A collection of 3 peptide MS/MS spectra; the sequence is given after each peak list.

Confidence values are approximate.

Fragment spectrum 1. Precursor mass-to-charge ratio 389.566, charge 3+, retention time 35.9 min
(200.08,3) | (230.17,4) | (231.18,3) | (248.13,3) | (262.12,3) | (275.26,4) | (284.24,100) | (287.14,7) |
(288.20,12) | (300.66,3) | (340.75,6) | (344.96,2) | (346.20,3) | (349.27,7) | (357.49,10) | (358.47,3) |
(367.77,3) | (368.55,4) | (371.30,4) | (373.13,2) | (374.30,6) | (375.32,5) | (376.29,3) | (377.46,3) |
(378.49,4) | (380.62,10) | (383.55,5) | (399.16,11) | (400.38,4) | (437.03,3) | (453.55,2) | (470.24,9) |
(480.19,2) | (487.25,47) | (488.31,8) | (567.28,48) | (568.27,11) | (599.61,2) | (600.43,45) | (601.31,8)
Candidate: (+229.16)-SGLLPAHSR
How sure: 99%
Measured neutral mass: 1165.676 Da
Fragment ions: 262.12 = y2 +SR; 399.16 = y3 +H; 470.24 = y4 +A; 567.28 = y5 +P; 284.24 = y5++; 374.30 = b2 +(+229.16)-SG; 487.25 = b3 +L; 600.43 = b4 +L; 346.20 = a2; 488.31 = b3 13C; 568.27 = y5 13C; 601.31 = b4 13C

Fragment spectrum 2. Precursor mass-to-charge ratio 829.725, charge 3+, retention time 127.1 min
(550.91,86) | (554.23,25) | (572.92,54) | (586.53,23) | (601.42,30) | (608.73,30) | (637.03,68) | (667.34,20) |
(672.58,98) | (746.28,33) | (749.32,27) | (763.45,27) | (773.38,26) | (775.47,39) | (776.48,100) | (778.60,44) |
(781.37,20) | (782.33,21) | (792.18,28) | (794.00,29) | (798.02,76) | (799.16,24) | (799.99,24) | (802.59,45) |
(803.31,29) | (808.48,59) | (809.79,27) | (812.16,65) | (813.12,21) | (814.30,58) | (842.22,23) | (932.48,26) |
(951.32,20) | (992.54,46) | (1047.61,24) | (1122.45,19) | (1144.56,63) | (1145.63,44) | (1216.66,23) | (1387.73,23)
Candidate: (+229.16)-REC(+57.02)YFDTAAPDAC(+57.02)DNILAR
How sure: 90%
Measured neutral mass: 2486.153 Da
Fragment ions: 586.53 = y5; 932.48 = y8 +AC(+57.02)D; 1047.61 = y9 +D; 1144.56 = y10 +P; 572.92 = y10++; 608.73 = y11++ +A; 1387.73 = y13 +TA; 550.91 = b6++; 601.42 = b7++ +T; 637.03 = b8++ +A; 672.58 = b9++ +A; 778.60 = b11++ +PD; 814.30 = b12++ +A; 951.32 = b14++ +C(+57.02)D; 1145.63 = y10 13C

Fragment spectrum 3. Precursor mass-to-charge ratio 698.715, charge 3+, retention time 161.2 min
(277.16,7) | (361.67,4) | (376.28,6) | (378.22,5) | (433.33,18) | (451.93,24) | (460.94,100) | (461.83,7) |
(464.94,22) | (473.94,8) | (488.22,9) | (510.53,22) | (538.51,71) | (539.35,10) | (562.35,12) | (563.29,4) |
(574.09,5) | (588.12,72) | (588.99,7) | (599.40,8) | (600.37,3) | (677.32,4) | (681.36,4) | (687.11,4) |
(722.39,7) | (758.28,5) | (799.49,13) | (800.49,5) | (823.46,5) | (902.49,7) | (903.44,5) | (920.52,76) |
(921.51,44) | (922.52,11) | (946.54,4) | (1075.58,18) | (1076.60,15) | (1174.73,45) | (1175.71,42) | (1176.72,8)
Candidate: (+229.16)-LQQVTFEVPTC(+57.02)EGK(+229.16)
How sure: 99%
Measured neutral mass: 2093.123 Da
Fragment ions: 376.28 = y1 +K(+229.16); 433.33 = y2 +G; 562.35 = y3 +E; 722.39 = y4 +C(+57.02); 361.67 = y4++; 823.46 = y5 +T; 920.52 = y6 +P; 460.94 = y6++; 510.53 = y7++ +V; 599.40 = b3 +(+229.16)-LQQ; 799.49 = b5 +VT; 946.54 = b6 +F; 473.94 = b6++; 1075.58 = b7 +E; 538.51 = b7++; 1174.73 = b8 +V; 588.12 = b8++; 687.11 = b10++ +PT; 902.49 = y6-H2O; 681.36 = b4-NH3; 563.29 = y3 13C; 600.37 = b3 13C; 800.49 = b5 13C; 921.51 = y6 13C; 1076.60 = b7 13C

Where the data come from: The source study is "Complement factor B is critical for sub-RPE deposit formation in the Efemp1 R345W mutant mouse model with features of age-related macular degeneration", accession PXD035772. Sampled organism(s): Mus musculus. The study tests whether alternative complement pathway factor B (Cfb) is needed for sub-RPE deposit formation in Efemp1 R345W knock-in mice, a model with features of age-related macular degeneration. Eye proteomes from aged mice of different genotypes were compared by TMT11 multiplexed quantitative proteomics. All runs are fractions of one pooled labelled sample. Cleavage enzyme: trypsin. Instrument: Orbitrap Fusion Lumos, CID. Fragments were measured at unit resolution, so match them within 0.5 m/z.